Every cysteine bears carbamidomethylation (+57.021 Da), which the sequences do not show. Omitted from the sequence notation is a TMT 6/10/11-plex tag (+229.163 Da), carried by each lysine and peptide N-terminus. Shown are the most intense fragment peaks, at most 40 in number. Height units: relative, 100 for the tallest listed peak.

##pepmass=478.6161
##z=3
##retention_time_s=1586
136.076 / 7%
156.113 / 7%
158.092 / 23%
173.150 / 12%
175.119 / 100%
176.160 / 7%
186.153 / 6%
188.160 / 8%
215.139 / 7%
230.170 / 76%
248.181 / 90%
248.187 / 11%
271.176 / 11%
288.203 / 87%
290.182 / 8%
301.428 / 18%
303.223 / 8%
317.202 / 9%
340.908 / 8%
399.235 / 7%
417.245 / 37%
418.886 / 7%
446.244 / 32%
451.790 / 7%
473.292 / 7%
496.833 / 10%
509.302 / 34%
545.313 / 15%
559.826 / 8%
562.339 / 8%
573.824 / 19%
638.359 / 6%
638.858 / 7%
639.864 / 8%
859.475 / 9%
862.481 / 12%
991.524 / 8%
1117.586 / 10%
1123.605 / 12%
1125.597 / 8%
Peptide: SEVKDEIR
Match probability: 99%
Modifications: only the fixed ones
Chemical formula: C56[13C]8H110N14[15N]2O20
Theoretical neutral mass: 1432.8291 Da
Precursor error: -1.9 ppm
Neutral mass: 1432.826 Da
Peak identities: 175.119 y1, 288.203 y2, 417.245 y3, 317.202 b1, 446.244 b2, 545.313 b3, 451.790 b4^2, 509.302 b5^2, 573.824 b6^2, 158.092 y1-NH3, 271.176 y2-NH3, 399.235 y3-H2O, 473.292 internal-KD, 230.170 tag ion

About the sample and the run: Sample source (organism): Mus musculus. The sample: run type: fraction series; material: hippocampus; time: 12 months of age; extract: RIPA-insoluble fraction (8 M urea, 2% SDS); tmt mix: wild type and N40K transgenic; fraction: 30. The protein sample was treated with trypsin for digestion. MS2 spectra: HCD, acquired on Q Exactive HF.